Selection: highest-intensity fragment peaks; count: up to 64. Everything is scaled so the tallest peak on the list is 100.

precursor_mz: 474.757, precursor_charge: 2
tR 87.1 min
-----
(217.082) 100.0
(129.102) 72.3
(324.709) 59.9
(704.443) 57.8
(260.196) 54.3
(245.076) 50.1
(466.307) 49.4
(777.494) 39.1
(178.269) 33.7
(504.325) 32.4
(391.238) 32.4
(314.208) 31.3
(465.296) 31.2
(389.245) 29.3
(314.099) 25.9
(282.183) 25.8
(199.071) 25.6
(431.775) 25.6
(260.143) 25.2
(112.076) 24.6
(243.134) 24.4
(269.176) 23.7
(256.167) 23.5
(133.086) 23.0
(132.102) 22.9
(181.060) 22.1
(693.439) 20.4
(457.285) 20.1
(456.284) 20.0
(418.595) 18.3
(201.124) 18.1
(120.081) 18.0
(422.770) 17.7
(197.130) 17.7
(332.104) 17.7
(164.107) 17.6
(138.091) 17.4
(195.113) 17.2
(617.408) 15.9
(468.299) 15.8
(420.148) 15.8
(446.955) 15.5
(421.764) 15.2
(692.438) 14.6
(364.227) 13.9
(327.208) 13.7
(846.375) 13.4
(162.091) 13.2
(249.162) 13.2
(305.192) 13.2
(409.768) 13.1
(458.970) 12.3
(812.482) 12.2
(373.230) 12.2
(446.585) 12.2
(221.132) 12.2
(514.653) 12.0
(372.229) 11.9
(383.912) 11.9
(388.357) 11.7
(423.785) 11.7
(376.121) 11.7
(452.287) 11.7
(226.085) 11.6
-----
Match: DESLLMKL (prob. 0.99)
Molecular formula: C41H73N9O14S
Intensity explained: 30%
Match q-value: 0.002
Source protein: Serine/threonine-protein phosphatase 6 regulatory subunit 3 (PPP6R3, Q5H9R7)
Protein positions: 99-106
Species: Homo sapiens
Observed mass: 947.499 Da
Order not fixed by the main ion series: D1-E2
Explained peaks: [(132.102, "y1"), (217.082, "a2"), (245.076, "b2"), (260.196, "y2"), (314.099, "b3-H2O"), (314.208, "int. SLL"), (332.104, "b3"), (373.230, "y3-H2O"), (391.238, "y3"), (504.325, "y4"), (617.408, "y5"), (704.443, "y6")]

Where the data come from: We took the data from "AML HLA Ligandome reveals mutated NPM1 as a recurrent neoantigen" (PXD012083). Taxonomy: Homo sapiens. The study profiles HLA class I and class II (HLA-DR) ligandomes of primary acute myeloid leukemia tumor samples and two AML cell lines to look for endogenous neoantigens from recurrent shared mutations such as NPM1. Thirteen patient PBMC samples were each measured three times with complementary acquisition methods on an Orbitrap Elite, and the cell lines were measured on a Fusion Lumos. Experimental condition: clinical group: acute myeloid leukemia; extract: HLA-bound peptides (immunoprecipitation). Digestion protocol: none (no protease). Fragmented using HCD.